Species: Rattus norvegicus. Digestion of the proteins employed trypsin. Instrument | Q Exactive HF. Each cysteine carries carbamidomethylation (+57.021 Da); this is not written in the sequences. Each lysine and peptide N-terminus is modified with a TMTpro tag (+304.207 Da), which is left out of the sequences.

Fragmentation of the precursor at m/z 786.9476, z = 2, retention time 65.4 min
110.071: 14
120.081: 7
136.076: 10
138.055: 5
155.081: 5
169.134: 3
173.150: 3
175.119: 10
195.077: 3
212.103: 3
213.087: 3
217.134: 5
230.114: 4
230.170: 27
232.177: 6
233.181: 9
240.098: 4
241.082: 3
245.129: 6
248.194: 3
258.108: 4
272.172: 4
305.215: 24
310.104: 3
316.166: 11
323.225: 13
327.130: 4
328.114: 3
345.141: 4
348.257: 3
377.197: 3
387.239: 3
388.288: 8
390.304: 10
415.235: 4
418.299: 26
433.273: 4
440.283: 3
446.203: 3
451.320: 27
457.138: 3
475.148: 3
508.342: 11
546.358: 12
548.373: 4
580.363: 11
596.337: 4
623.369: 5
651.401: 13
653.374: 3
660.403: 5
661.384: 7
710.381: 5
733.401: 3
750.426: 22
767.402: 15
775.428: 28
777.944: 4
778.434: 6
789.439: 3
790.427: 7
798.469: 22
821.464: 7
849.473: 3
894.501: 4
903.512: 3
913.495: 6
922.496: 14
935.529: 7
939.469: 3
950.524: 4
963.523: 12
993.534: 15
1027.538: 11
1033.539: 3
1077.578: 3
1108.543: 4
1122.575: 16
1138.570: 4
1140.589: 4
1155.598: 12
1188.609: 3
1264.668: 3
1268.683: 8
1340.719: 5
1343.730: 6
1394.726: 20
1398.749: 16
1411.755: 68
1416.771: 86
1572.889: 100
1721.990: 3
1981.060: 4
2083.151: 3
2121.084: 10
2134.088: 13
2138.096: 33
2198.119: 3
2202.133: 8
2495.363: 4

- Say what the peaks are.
  120.08: imm F | 305.22: intact tag | 390.30: a1 | 418.30: b1 | 451.32: y1 | 546.36: b2 | 580.36: y2 | 651.40: y3 | 660.40: b3 | 775.43: b4 | 777.94: p-H2O++ | 778.43: p-NH3++ | 798.47: y4 | 894.50: a5 | 913.50: y5 | 922.50: b5 | 993.53: b6 | 1027.54: y6 | 1122.58: b7 | 1138.57: y7-NH3 | 1155.60: y7 | 1572.89: p

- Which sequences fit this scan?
  LQNDFAEK (confidence 0.99)

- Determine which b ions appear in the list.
  b1, b2, b3, b4, b5, b6 and b7.

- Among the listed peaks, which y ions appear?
  y1, y2, y3, y4, y5, y6 and y7.

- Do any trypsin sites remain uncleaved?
  It has none.